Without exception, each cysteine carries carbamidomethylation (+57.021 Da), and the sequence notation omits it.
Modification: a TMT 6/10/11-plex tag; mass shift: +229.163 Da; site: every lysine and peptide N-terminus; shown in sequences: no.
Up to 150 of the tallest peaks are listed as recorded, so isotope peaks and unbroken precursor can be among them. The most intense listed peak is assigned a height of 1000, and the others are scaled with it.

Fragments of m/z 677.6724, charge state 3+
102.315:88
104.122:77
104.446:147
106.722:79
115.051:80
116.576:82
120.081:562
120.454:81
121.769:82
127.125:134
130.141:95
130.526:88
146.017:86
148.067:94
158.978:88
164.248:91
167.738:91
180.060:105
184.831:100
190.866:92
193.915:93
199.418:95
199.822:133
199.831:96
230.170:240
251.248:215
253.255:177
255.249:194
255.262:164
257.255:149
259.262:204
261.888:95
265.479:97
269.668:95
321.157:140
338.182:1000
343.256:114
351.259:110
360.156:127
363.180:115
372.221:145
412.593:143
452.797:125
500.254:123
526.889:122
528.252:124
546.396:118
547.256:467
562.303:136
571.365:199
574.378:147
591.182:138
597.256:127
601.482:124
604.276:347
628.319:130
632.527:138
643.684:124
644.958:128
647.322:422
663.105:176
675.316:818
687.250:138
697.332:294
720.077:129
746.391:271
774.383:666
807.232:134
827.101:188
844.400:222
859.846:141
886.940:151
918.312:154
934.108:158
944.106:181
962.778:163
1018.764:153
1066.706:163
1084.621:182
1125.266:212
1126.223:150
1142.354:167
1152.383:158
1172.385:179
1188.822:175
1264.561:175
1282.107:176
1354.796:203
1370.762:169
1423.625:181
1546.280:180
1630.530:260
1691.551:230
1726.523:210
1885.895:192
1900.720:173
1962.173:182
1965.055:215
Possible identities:
1) DSN[Deamidated]GAVINSVFPFDYR	85%
Mods: deamidation on N3
Monoisotopic mass: 2029.9948 Da
Mass error: +0.3 ppm
Matched intensity: 33%
Cleavages seen: 7 of 15
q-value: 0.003
Species: Mytilus galloprovincialis
Order not fixed by the main ion series: D1-N3, I7-V10, P12-D14, Y15-R16
Peak annotations:
| m/z | ion |
|---|---|
| 338.182 | y2 +YR |
| 697.332 | y5 +PFD |
| 844.400 | y6 +F |
| 547.256 | b3 +DSN[Deamidated] |
| 604.276 | b4 +G |
| 675.316 | b5 +A |
| 774.383 | b6 +V |
| 321.157 | y2-NH3 |
| 647.322 | a5 |
| 746.391 | a6 |
| 360.156 | internal PFD |
| 120.081 | imm F |
| 230.170 | cleaved tag |
| 127.125 | reporter |
| 130.141 | reporter |

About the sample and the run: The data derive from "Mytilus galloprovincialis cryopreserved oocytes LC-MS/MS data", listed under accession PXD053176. The sample was taken from Mytilus galloprovincialis. Conditions of this sample: material: oocytes; multiplexed conditions: seawater control, DMSO 1.5 M, ethylene glycol 1.5 M, each cryoprotectant with flash freezing or monitored slow freezing; fraction: 4. The peptides result from digestion with trypsin. The mass spectrometer was LTQ Orbitrap Elite.